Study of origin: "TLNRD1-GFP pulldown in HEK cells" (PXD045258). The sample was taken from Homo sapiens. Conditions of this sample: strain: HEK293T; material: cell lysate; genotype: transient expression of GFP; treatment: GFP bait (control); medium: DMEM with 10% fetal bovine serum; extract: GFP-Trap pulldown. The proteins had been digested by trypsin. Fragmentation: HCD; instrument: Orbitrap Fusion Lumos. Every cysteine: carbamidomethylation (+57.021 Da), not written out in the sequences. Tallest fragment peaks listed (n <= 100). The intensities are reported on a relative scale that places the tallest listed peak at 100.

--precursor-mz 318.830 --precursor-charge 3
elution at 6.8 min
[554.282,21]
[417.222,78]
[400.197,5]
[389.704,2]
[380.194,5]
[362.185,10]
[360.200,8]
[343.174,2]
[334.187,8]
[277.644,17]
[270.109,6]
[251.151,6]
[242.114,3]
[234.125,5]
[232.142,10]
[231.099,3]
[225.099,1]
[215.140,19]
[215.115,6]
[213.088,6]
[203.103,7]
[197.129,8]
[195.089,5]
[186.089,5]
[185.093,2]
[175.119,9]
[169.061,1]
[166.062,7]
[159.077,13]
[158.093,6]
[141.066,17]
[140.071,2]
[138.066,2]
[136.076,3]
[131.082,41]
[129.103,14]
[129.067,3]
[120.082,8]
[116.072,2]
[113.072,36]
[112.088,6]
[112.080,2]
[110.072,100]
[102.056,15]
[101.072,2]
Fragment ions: 101.072 is imm. Q, 102.056 is imm. E, 110.072 is imm. H, 112.088 is imm. R-NH3, 131.082 is a2, 141.066 is b2-H2O, 158.093 is y1-NH3, 159.077 is b2, 175.119 is y1, 186.089 is internal GQ, 195.089 is internal HG, 203.103 is internal TE-CO, 213.088 is internal TE-H2O, 215.115 is y2-NH3, 231.099 is internal TE, 232.142 is y2, 251.151 is internal IH, 270.109 is b3-H2O, 277.644 is y5++, 334.187 is y6++, 343.174 is y3-NH3, 360.200 is y3, 362.185 is internal EIH-H2O, 380.194 is internal EIH, 389.704 is y7-H2O++, 400.197 is y4-NH3, 417.222 is y4, 554.282 is y5
Hits:
  GTEIHGQGR (secure)
Theoretical neutral mass: 953.4679 Da | Bonds covered: 7 of 8 | Organism: Homo sapiens | Residues whose order the peaks leave open: G1-T2